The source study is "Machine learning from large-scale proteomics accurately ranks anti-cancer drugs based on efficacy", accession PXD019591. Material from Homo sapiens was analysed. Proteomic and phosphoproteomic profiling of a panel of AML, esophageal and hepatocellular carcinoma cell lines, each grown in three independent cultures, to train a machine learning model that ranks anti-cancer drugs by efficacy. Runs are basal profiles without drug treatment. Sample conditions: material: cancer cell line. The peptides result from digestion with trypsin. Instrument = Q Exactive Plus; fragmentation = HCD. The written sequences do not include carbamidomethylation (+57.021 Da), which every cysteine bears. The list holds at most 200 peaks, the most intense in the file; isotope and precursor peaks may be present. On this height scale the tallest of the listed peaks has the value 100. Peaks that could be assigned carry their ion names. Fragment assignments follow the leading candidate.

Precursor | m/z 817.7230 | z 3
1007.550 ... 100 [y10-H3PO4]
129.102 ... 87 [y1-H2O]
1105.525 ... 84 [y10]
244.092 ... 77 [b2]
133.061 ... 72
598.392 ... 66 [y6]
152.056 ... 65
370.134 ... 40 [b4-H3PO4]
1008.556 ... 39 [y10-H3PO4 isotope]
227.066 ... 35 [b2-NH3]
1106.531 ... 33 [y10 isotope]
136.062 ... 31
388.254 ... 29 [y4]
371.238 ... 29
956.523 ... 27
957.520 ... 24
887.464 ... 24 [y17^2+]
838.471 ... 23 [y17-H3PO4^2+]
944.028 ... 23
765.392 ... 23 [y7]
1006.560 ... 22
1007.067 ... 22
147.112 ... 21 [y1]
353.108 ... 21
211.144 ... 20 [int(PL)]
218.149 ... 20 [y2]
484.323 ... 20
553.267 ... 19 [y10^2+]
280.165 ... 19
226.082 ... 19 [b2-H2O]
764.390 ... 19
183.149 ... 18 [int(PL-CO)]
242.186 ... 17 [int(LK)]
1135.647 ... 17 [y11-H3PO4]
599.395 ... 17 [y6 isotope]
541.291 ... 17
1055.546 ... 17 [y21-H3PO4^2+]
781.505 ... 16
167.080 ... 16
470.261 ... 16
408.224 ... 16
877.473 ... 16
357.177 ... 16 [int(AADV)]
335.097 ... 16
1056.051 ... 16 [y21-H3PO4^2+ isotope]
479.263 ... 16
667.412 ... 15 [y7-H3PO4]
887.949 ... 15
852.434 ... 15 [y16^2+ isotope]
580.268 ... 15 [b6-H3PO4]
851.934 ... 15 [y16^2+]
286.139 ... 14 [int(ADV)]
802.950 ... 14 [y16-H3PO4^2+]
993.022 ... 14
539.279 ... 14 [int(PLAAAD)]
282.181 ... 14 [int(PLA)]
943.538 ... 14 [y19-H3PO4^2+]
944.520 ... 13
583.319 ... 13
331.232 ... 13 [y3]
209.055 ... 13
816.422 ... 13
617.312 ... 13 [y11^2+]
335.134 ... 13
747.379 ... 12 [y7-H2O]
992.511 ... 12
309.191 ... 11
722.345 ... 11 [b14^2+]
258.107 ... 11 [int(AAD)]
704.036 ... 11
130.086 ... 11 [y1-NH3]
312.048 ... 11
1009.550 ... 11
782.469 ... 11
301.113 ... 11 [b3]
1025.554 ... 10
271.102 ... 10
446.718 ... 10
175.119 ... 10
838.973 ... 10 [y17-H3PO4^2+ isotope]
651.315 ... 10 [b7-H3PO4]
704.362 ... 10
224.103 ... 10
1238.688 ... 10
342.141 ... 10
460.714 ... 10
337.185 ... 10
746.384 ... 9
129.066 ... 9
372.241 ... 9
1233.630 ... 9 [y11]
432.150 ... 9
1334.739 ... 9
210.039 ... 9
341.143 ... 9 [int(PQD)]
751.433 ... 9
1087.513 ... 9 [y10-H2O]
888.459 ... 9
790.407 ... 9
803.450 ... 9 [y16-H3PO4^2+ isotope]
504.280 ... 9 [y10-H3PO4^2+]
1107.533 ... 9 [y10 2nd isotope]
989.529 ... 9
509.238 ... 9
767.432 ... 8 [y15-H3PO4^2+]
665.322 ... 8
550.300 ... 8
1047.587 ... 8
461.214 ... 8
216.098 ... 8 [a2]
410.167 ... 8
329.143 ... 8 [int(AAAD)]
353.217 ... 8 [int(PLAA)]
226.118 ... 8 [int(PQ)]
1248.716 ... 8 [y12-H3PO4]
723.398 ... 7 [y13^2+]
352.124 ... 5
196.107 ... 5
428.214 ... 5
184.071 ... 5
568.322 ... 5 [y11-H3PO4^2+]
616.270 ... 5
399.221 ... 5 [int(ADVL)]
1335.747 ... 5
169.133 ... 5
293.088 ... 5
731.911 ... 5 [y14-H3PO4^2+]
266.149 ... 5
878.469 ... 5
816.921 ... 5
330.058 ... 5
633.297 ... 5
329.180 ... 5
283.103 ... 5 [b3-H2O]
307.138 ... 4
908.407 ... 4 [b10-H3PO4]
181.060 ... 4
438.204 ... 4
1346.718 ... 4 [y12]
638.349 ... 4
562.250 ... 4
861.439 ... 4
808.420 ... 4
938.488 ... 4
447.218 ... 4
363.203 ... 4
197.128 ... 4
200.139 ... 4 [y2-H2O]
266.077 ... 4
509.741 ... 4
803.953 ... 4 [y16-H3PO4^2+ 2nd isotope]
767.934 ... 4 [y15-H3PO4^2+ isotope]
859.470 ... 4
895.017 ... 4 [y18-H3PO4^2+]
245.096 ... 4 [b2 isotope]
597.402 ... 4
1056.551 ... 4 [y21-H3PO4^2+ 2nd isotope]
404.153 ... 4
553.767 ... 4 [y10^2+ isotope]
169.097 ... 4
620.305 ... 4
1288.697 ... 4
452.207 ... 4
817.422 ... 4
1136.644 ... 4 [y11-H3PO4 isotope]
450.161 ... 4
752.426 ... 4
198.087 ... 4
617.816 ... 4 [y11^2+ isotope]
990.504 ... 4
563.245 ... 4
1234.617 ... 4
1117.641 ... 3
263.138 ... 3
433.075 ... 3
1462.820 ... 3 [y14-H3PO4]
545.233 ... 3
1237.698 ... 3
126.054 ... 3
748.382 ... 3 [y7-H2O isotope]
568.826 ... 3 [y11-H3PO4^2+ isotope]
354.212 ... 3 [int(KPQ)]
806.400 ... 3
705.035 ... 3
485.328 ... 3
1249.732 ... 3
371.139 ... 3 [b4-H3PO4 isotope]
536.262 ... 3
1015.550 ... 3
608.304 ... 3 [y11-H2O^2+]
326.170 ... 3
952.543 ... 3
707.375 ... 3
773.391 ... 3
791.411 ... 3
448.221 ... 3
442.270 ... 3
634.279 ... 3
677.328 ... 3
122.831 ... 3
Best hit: DQGS[Phospho]PLAAADVLKPQDS[Phospho]PLGLAK (high, 99%)
Modified residues: phosphorylation on S4 and phosphorylation on S17
Molecular formula: C100H169N27O40P2
Mass error: -1.0 ppm
Matched intensity: 53%
Protein: Iroquois-class homeodomain protein IRX-1 (IRX1, P78414)
Order not shown by the fragments: D1-Q2, S4-L6, A8-D10, Q15-D16, P18-L19